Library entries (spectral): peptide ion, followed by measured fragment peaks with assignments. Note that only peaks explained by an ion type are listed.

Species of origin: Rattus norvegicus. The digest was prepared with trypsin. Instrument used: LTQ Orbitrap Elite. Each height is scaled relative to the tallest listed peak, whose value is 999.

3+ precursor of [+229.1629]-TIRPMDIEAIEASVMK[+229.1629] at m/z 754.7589
230.17 700 tag ion
376.27 714 y1
472.27 999 b6++
507.32 938 y2
583.38 260 b3-NH3
593.33 959 b8++
606.39 340 y3
628.85 724 b9++
685.40 431 b10++
693.42 607 y4
748.76 189 prec-H2O+++
749.91 632 b11++
764.46 421 y5
893.51 432 y6
943.53 198 b6
How sure: high

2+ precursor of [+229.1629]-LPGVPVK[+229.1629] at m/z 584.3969
155.08 66 PG internal
230.17 999 tag ion
254.15 51 PGV internal
315.26 377 a1
343.25 416 b1
376.28 335 y1
497.33 45 b3
568.40 69 a4
572.40 456 y3
596.40 91 b4
671.47 38 y4
825.54 354 y6
How sure: fairly high

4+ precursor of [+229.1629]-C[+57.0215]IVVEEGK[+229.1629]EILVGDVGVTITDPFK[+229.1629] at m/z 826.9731
187.14 198 TI-CO internal
215.14 102 TI internal
230.17 160 tag ion
310.70 238 y3++
376.28 273 y1
503.29 81 b2
523.35 162 y2
602.35 93 b3
620.40 999 y3
701.43 119 b4
735.43 151 y4
751.92 302 b9++
808.46 216 b10++
836.47 262 y5
865.00 307 b11++
914.55 156 b12++
1000.56 303 b14++
1001.06 499 b14++ M+1
1050.62 171 y7
1078.61 269 b16++
1128.16 137 b17++
How sure: high